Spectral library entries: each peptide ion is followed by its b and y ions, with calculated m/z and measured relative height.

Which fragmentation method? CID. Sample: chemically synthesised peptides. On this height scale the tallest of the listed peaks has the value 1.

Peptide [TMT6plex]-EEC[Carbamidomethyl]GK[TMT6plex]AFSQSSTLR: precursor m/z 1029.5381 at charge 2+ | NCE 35
359.213 0.083 (b1), 476.283 0.111 (y4), 488.255 0.250 (b2)
563.315 0.111 (y5), 640.839 0.139 (b7(2+)), 648.286 0.194 (b3)
677.388 0.194 (y10(2+)), 684.355 0.056 (b8(2+)), 691.373 0.194 (y6)
705.307 0.028 (b4), 705.899 0.083 (y11(2+)), 748.384 0.139 (b9(2+))
778.405 0.444 (y7), 785.914 0.917 (y12(2+)), 791.900 0.194 (b10(2+))
835.416 0.139 (b11(2+)), 850.435 0.778 (y13(2+)), 885.940 0.556 (b12(2+))
925.474 0.417 (y8), 942.482 0.639 (b13(2+)), 996.511 1.000 (y9)
1062.565 0.278 (b5), 1133.603 0.389 (b6), 1280.671 0.222 (b7)
1353.769 0.056 (y10), 1367.703 0.083 (b8), 1410.790 0.278 (y11)
1495.762 0.139 (b9), 1570.821 0.306 (y12), 1582.794 0.111 (b10)
1699.864 0.222 (y13), 1770.873 0.056 (b12), 1883.957 0.528 (b13)

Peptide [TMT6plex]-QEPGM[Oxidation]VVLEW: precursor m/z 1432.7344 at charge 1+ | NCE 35
487.271 0.170 (b2), 584.324 0.010 (b3), 641.346 0.040 (b4)
788.381 0.090 (b5), 887.449 0.160 (b6), 946.470 0.210 (y8)
986.518 0.310 (b7), 1075.513 0.030 (y9), 1099.602 0.350 (b8)
1228.645 1.000 (b9)

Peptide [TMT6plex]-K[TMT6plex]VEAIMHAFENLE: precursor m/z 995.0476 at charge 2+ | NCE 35
504.230 0.020 (y4), 565.854 0.090 (b6(2+)), 587.428 0.070 (b1)
634.383 0.220 (b7(2+)), 651.298 0.020 (y5), 669.902 0.500 (b8(2+))
686.497 0.040 (b2), 722.336 0.010 (y6), 743.436 0.290 (b9(2+))
807.958 0.540 (b10(2+)), 815.539 0.130 (b3), 859.394 0.090 (y7)
864.979 1.000 (b11(2+)), 886.576 0.160 (b4), 921.521 0.930 (b12(2+))
999.660 0.120 (b5), 1103.519 0.030 (y9), 1130.701 0.270 (b6)
1174.556 0.030 (y10), 1267.760 0.130 (b7), 1303.599 0.010 (y11)
1338.797 0.080 (b8), 1402.667 0.020 (y12), 1485.865 0.010 (b9)

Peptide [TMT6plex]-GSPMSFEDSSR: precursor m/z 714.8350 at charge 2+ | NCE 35
262.151 0.020 (y2), 287.192 0.060 (b1), 349.183 0.490 (y3)
374.224 0.160 (b2), 464.210 0.190 (y4), 593.253 0.020 (y5)
602.317 0.130 (b4), 689.349 0.130 (b5), 740.321 0.040 (y6)
827.353 0.070 (y7), 836.417 0.130 (b6), 958.393 0.030 (y8)
965.460 0.310 (b7), 1055.446 0.370 (y9), 1080.487 1.000 (b8)
1142.478 0.070 (y10), 1167.519 0.070 (b9), 1254.551 0.090 (b10)

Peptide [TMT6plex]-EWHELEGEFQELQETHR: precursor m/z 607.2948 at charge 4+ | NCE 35
175.119 0.031 (y1), 207.116 0.015 (y3(2+)), 312.178 0.092 (y2)
335.667 0.046 (y5(2+)), 341.679 0.323 (b3(2+)), 359.213 0.246 (b1)
392.209 0.261 (y6(2+)), 406.200 0.831 (b4(2+)), 413.226 0.277 (y3)
439.546 0.031 (y10(3+)), 456.730 0.092 (y7(2+)), 462.742 0.323 (b5(2+))
501.567 0.015 (y12(3+)), 520.760 0.046 (y8(2+)), 542.268 0.631 (y4)
545.292 0.062 (b2), 555.775 0.231 (b7(2+)), 594.294 0.154 (y9(2+))
620.296 0.754 (b8(2+)), 627.962 0.046 (y15(3+)), 670.327 1.000 (y5)
682.351 0.231 (b3), 687.326 0.246 (y11(2+)), 689.989 0.385 (y16(3+))
693.830 0.415 (b9(2+)), 751.847 0.385 (y12(2+)), 757.859 0.554 (b10(2+))
783.411 0.308 (y6), 808.389 0.492 (y13(2+)), 811.394 0.077 (b4)
822.381 0.846 (b11(2+)), 872.910 0.508 (y14(2+)), 878.923 0.231 (b12(2+))
912.453 0.185 (y7), 924.478 0.046 (b5), 942.952 0.077 (b13(2+))
1007.473 0.046 (b14(2+)), 1040.512 0.031 (y8), 1053.520 0.031 (b6)
1239.584 0.031 (b8), 1386.653 0.015 (b9)

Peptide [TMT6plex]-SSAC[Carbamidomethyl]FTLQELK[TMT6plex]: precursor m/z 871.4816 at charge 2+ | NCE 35
317.202 0.170 (b1), 376.276 0.890 (y1), 404.234 0.250 (b2)
430.276 0.010 (y5(2+)), 475.271 0.330 (b3), 489.360 1.000 (y2)
554.334 0.010 (y7(2+)), 618.402 0.620 (y3), 634.350 0.030 (y8(2+))
635.302 0.570 (b4), 669.868 0.010 (y9(2+)), 746.461 0.650 (y4)
782.370 0.570 (b5), 859.545 0.420 (y5), 883.418 0.510 (b6)
960.593 0.720 (y6), 996.502 0.560 (b7), 1107.661 0.510 (y7)
1124.561 0.580 (b8), 1253.603 0.900 (b9), 1267.692 0.370 (y8)
1338.729 0.250 (y9), 1366.687 0.550 (b10), 1425.761 0.330 (y10)

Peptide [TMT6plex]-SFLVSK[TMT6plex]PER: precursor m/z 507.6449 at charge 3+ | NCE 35
175.119 0.160 (y1), 317.202 0.040 (b1), 379.740 0.020 (y4(2+))
401.214 0.110 (y3), 423.256 0.030 (y5(2+)), 464.271 0.060 (b2)
472.790 0.040 (y6(2+)), 529.332 0.060 (y7(2+)), 560.860 0.730 (b6(2+))
577.355 0.090 (b3), 602.866 0.080 (y8(2+)), 609.387 0.010 (b7(2+))
673.908 1.000 (b8(2+)), 676.423 0.100 (b4), 763.455 0.020 (b5)
845.504 0.030 (y5)

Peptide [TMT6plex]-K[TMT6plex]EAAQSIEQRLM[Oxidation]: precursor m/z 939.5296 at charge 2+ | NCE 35
563.297 0.286 (y4), 587.428 0.143 (b1), 716.471 0.286 (b2)
722.414 0.143 (b9(2+)), 800.465 0.857 (b10(2+)), 857.007 1.000 (b11(2+))
858.545 0.143 (b4), 986.604 0.143 (b5), 1315.762 0.571 (b8)

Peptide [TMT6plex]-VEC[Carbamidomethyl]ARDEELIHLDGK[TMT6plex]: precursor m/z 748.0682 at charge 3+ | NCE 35
329.239 0.040 (b1), 331.208 0.040 (y4(2+)), 376.276 0.090 (y1)
399.737 0.180 (y5(2+)), 423.229 0.010 (b5(2+)), 433.297 0.810 (y2)
456.279 0.020 (y6(2+)), 458.281 0.090 (b2), 480.742 0.150 (b6(2+))
512.821 0.030 (y7(2+)), 545.263 0.130 (b7(2+)), 548.324 0.440 (y3)
577.343 0.070 (y8(2+)), 609.785 0.250 (b8(2+)), 618.312 0.040 (b3)
641.864 0.040 (y9(2+)), 661.408 0.440 (y4), 666.327 0.310 (b9(2+))
689.349 0.050 (b4), 699.377 0.050 (y10(2+)), 722.869 0.420 (b10(2+))
777.428 0.430 (y11(2+)), 791.398 0.690 (b11(2+)), 798.467 0.230 (y5)
812.946 0.050 (y12(2+)), 845.450 0.040 (b5), 847.940 0.310 (b12(2+))
892.962 0.040 (y13(2+)), 905.454 1.000 (b13(2+)), 911.551 0.040 (y6)
933.964 0.050 (b14(2+)), 957.483 0.110 (y14(2+)), 960.477 0.070 (b6)
1024.635 0.070 (y7), 1089.520 0.030 (b7), 1153.678 0.040 (y8)
1218.562 0.040 (b8), 1282.720 0.030 (y9), 1331.646 0.060 (b9)
1397.747 0.010 (y10), 1444.730 0.190 (b10)

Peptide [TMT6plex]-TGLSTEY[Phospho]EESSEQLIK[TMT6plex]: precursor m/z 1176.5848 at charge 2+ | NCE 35
331.218 0.050 (b1), 376.276 1.000 (y1), 388.239 0.180 (b2)
489.360 0.490 (y2), 501.323 0.710 (b3), 581.829 0.030 (y8(2+))
588.355 0.260 (b4), 602.444 0.420 (y3), 646.351 0.060 (y9(2+))
689.403 0.140 (b5), 730.502 0.560 (y4), 818.446 0.580 (b6)
832.387 0.030 (y11(2+)), 859.545 0.380 (y5), 882.911 0.030 (y12(2+))
926.427 0.010 (y13(2+)), 946.577 0.400 (y6), 982.969 0.090 (y14(2+))
1011.479 0.070 (y15(2+)), 1033.609 0.890 (y7), 1061.475 0.320 (b7)
1162.652 0.290 (y8), 1190.518 0.230 (b8), 1291.694 0.430 (y9)
1319.561 0.590 (b9), 1406.593 0.110 (b10), 1493.625 0.030 (b11)
1534.724 0.460 (y10), 1622.667 0.290 (b12), 1663.766 0.100 (y11)
1750.726 0.290 (b13), 1764.814 0.280 (y12), 1851.846 0.330 (y13)
1863.810 0.240 (b14), 1964.930 0.050 (y14), 1976.894 0.840 (b15)

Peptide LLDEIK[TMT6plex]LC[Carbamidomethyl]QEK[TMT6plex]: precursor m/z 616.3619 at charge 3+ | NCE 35
342.202 0.074 (b3), 376.276 0.444 (y1), 397.207 0.111 (y4(2+))
453.749 0.074 (y5(2+)), 471.245 0.407 (b4), 505.318 0.407 (y2)
527.839 0.259 (b7(2+)), 584.329 0.481 (b5), 607.854 1.000 (b8(2+))
632.378 0.593 (y6(2+)), 633.377 0.778 (y3), 671.884 0.185 (b9(2+))
688.920 0.185 (y7(2+)), 736.405 0.259 (b10(2+)), 753.442 0.148 (y8(2+))
793.408 0.444 (y4), 810.955 0.370 (y9(2+)), 906.492 0.148 (y5)
941.587 0.111 (b6), 1054.671 0.074 (b7)

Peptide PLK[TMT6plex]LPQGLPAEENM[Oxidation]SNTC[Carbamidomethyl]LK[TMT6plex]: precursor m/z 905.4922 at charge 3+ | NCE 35
284.705 0.032 (b3(2+)), 341.247 0.011 (b4(2+)), 375.723 0.021 (y4(2+))
376.276 0.287 (y1), 432.744 0.011 (y5(2+)), 453.802 0.053 (b6(2+))
476.260 0.032 (y6(2+)), 482.313 0.043 (b7(2+)), 489.360 0.128 (y2)
538.855 0.309 (b8(2+)), 549.778 0.021 (y7(2+)), 568.402 0.202 (b3)
587.381 0.032 (b9(2+)), 606.799 0.021 (y8(2+)), 622.900 0.085 (b10(2+))
649.390 0.213 (y3), 671.321 0.043 (y9(2+)), 681.486 0.394 (b4)
687.421 0.160 (b11(2+)), 735.842 0.085 (y10(2+)), 750.438 0.223 (y4)
751.943 0.213 (b12(2+)), 771.360 0.021 (y11(2+)), 778.539 0.106 (b5)
808.964 0.170 (b13(2+)), 819.887 1.000 (y12(2+)), 864.481 0.223 (y5)
876.429 0.170 (y13(2+)), 882.482 0.223 (b14(2+)), 925.998 0.096 (b15(2+))
951.513 0.383 (y6), 963.619 0.085 (b7), 968.969 0.032 (y15(2+))
983.019 0.138 (b16(2+)), 1017.495 0.277 (y16(2+)), 1033.543 0.085 (b17(2+))
1074.037 0.074 (y17(2+)), 1076.703 0.809 (b8), 1098.548 0.106 (y7)
1113.558 0.085 (b18(2+)), 1170.100 0.117 (b19(2+)), 1173.756 0.021 (b9)
1212.591 0.128 (y8), 1244.793 0.064 (b10), 1252.666 0.032 (y18(2+))
1309.208 0.021 (y19(2+)), 1341.634 0.106 (y9), 1373.835 0.064 (b11)
1470.677 0.053 (y10), 1502.878 0.032 (b12), 1541.714 0.021 (y11)
1616.921 0.011 (b13), 1638.766 0.170 (y12)

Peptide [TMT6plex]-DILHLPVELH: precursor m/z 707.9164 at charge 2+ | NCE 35
269.161 0.110 (y2), 345.197 0.130 (b1), 398.203 0.060 (y3)
411.258 0.130 (b5(2+)), 458.281 0.140 (b2), 459.784 0.040 (b6(2+))
497.272 0.030 (y4), 509.318 0.070 (b7(2+)), 571.365 0.350 (b3)
573.840 0.510 (b8(2+)), 594.325 0.510 (y5), 630.382 0.360 (b9(2+))
708.424 0.070 (b4), 821.508 1.000 (b5), 844.468 0.090 (y7)
918.561 0.040 (b6), 957.552 0.030 (y8), 1017.629 0.090 (b7)
1070.636 0.040 (y9), 1146.672 0.190 (b8), 1259.756 0.320 (b9)